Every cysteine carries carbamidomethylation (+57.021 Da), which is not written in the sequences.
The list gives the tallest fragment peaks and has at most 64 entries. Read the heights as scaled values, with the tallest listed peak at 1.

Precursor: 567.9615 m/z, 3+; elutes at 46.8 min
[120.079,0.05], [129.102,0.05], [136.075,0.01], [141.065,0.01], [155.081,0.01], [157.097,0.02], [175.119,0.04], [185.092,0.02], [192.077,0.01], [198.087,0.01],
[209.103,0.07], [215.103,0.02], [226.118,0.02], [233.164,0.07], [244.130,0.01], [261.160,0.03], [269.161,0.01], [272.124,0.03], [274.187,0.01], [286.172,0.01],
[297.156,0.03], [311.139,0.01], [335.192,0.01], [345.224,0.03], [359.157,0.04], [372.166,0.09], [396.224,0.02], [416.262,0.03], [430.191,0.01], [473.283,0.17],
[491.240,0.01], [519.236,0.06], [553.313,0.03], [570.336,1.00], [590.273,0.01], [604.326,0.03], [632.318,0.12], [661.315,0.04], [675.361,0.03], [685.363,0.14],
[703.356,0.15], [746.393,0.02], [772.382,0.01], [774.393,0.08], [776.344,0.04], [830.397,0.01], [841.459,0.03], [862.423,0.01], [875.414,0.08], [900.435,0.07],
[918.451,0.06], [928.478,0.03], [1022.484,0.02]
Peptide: AHYFLAASGVDPGAAVR
Posterior probability: 99%
Also possible: n/a
Chemical formula: C77H116N22O22
Error: -0.5 ppm
Bonds covered: 15 of 16
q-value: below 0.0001
Protein match: Nucleoporin-interacting protein NIC96 (SMACR_02409, A0A8S8ZKL7)
Position in protein: 273-289
Precursor neutral mass: 1700.863 Da
Order taken from the database: A1-H2
Assignments:
y6: 570.336
y5: 473.283
b6: 703.356
y7: 685.363
b5: 632.318
b3: 372.166
b7: 774.393
b2: 209.103
b9-H2O: 900.435
b9: 918.451
b4: 519.236
imm(F): 120.079
internal-GV-CO: 129.102
y1: 175.119
internal-SGVD: 359.157
y4: 416.262
y9: 841.459
y3: 345.224
a6: 675.361
internal-PGAA: 297.156
a5: 604.326
y10: 928.478
internal-GVD: 272.124
y6-NH3: 553.313
internal-GV: 157.097
a7: 746.393
internal-PGA: 226.118
internal-VD: 215.103
internal-PGAAV: 396.224
internal-PG: 155.081
internal-SGV: 244.130
a4: 491.240
imm(Y): 136.075
y2: 274.187
internal-YF: 311.139
Likely co-fragmented peptide: LFVDYYTSK (2+, m/z 568.29): b2 261.160, y3 335.192, y5 661.315, y6 776.344, y7 875.414, y8 1022.484

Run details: The origin of the sample is Sordaria macrospora. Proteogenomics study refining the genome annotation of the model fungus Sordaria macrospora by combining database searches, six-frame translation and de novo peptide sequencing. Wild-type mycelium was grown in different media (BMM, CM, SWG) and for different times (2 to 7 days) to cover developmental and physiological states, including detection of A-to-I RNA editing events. Digestion enzyme: trypsin.